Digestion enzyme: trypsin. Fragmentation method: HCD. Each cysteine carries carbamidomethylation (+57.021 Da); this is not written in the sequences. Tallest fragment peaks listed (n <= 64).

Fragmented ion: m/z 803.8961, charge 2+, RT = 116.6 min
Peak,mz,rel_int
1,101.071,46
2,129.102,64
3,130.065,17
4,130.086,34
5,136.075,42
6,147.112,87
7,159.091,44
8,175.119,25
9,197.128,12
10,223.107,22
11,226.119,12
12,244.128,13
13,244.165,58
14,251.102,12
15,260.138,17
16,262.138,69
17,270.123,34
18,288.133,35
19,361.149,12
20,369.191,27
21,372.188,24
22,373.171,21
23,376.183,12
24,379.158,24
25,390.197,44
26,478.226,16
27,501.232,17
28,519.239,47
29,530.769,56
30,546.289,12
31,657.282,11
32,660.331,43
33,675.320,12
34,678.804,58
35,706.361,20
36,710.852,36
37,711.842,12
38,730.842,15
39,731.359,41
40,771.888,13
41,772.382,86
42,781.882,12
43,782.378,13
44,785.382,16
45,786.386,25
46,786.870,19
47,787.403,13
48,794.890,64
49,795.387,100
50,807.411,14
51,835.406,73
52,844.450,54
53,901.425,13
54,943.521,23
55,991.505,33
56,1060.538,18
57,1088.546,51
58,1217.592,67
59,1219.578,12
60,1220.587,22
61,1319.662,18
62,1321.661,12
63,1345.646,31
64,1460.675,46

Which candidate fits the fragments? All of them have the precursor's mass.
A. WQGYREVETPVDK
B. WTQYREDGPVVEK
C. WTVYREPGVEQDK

Choice C (WTVYREPGVEQDK).

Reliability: confident, 99%
What each peak is: 101.07 immonium Q | 129.10 y1-H2O | 130.09 y1-NH3 | 136.08 immonium Y | 147.11 y1 | 159.09 immonium W | 244.13 y2-H2O | 260.14 a2 | 262.14 y2 | 270.12 b2-H2O | 288.13 b2 | 369.19 b3-H2O | 372.19 y3-H2O | 373.17 y3-NH3 | 390.20 y3 | 501.23 y4-H2O | 519.24 y4 | 660.33 y11²⁺ | 706.36 b5 | 710.85 y12²⁺ | 730.84 b12²⁺ | 772.38 y7 | 794.89 precursor-H2O²⁺ | 795.39 precursor-NH3²⁺ | 807.41 a6 | 835.41 b6 | 901.43 y8 | 1088.55 b9 | 1217.59 b10 | 1220.59 y10 | 1319.66 y11 | 1345.65 b11 | 1460.68 b12